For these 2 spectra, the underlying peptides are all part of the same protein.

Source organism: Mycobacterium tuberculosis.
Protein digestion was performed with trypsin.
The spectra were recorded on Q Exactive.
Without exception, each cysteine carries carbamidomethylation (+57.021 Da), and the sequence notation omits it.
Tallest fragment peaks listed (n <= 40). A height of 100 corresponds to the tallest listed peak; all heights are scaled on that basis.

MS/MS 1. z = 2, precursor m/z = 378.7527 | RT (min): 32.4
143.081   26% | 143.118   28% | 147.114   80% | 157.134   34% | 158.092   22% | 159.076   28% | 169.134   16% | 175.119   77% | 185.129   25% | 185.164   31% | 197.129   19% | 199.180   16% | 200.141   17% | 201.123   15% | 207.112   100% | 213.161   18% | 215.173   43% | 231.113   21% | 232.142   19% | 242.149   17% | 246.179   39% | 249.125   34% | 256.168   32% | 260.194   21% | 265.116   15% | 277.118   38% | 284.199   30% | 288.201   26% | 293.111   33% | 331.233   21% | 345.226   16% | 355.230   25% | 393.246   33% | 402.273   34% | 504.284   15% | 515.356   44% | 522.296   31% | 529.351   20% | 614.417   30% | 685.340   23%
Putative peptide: AAVLAAIK, 99%
Peak identities: b2 143.081, y1 147.114, b3 242.149, y2 260.194, y3 331.233, b4 355.230, y4 402.273, y5 515.356, y6 614.417

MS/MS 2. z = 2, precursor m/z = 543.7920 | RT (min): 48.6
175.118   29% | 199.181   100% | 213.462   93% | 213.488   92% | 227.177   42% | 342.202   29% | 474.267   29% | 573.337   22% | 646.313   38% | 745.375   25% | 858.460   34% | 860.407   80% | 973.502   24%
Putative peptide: LLDVGDLGER, 99%
Peak identities: y1 175.118, a2 199.181, b2 227.177, b3 342.202, y4 474.267, y6 646.313, y7 745.375, y8 860.407, y9 973.502

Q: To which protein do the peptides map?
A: Manganese-exporting P-type ATPase (ctpC, P9WPT5).

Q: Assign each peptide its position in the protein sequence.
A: AAVLAAIK (64-71), LLDVGDLGER (651-660).

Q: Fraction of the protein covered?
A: The covered part amounts to 18 of 718 residues (3%).